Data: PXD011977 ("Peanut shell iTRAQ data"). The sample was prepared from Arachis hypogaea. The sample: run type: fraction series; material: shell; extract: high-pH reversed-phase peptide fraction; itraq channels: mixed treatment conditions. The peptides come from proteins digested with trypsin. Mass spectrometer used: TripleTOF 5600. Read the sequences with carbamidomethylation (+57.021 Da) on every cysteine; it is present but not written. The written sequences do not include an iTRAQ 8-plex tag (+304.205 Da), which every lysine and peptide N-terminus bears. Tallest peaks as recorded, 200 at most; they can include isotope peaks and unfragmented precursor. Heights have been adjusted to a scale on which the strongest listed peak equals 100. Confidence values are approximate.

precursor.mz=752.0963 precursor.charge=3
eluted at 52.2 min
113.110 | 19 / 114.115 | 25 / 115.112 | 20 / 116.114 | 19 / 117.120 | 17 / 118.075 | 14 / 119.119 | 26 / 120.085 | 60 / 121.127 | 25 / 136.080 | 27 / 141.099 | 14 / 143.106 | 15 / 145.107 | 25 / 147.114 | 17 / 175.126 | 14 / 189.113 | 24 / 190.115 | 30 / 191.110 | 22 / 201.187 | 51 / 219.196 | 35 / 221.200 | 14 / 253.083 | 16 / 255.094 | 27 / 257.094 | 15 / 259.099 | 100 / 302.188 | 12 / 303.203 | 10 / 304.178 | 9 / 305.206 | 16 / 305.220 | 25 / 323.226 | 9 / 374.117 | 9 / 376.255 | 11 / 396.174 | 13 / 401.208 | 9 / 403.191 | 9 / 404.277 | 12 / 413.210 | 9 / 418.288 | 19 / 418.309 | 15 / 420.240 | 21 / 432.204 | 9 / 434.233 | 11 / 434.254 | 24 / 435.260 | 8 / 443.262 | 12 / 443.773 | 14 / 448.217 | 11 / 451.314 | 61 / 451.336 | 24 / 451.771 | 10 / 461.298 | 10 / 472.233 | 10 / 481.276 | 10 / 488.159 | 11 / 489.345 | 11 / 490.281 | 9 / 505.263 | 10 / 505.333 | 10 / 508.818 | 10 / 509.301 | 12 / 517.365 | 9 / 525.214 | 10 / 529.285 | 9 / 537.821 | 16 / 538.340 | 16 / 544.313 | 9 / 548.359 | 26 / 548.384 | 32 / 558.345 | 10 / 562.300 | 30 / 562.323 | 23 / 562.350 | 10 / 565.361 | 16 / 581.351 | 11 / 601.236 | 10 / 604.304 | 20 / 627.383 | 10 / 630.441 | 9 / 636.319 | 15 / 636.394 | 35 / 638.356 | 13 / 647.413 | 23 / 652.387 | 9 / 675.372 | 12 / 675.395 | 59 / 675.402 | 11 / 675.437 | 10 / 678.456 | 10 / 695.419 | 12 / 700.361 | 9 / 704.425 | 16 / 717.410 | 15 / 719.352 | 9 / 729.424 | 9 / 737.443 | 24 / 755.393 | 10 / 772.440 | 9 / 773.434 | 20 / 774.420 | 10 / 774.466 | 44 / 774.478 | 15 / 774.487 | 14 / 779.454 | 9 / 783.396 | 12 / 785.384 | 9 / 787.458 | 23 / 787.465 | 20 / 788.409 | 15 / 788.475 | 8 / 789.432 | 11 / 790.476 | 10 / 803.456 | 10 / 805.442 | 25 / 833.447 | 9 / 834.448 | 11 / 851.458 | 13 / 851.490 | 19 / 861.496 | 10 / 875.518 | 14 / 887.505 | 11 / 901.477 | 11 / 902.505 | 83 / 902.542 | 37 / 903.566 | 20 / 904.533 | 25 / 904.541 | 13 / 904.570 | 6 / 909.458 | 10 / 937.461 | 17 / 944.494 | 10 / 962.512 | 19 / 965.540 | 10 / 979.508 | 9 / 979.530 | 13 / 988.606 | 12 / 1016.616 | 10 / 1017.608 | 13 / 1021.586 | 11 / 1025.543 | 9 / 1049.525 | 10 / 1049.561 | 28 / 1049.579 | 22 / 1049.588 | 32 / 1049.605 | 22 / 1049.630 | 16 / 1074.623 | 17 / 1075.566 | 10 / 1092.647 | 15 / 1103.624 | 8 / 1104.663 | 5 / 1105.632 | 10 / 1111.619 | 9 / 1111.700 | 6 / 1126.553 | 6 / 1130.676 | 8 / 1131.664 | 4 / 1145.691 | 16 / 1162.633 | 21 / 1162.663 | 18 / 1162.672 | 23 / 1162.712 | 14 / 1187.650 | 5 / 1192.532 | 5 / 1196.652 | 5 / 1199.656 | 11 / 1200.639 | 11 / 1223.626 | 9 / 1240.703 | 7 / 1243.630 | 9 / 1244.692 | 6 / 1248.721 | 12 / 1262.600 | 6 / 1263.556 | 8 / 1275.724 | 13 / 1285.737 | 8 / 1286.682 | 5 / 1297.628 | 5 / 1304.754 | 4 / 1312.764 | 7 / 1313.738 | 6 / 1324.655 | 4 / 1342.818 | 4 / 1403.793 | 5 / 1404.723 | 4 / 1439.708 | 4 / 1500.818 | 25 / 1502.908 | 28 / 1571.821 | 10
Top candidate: EQIVQFILQNTGQK (high, 99%)
Modified residues: only the fixed ones | Formula: C87[13C]14H168N26[15N]2O29 | Error: -12.0 ppm | Matched intensity: 26% | Bonds covered: 12 of 13 | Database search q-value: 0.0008 | Source protein: Phospholipase A-2-activating protein (Ahy_B03g068150, A0A445A8S8) | Protein's organism: Arachis hypogaea
Assignments:
  451.314 y1
  636.394 y3
  737.443 y4
  851.490 y5
  979.530 y6
  490.281 y6^2
  1092.647 y7
  434.254 b1
  562.323 b2
  675.395 b3
  774.466 b4
  902.542 b5
  1049.588 b6
  1162.672 b7
  1403.793 b9
  562.350 y2-NH3
  834.448 y5-NH3
  962.512 y6-NH3
  481.276 y6-H2O^2
  1074.623 y7-H2O
  537.821 y7-H2O^2
  902.505 y13-NH3^2
  1500.818 b10-NH3
  647.413 a3
  113.110 reporter ion
  114.115 reporter ion
  115.112 reporter ion
  116.114 reporter ion
  117.120 reporter ion
  119.119 reporter ion
  435.260 b1 M+1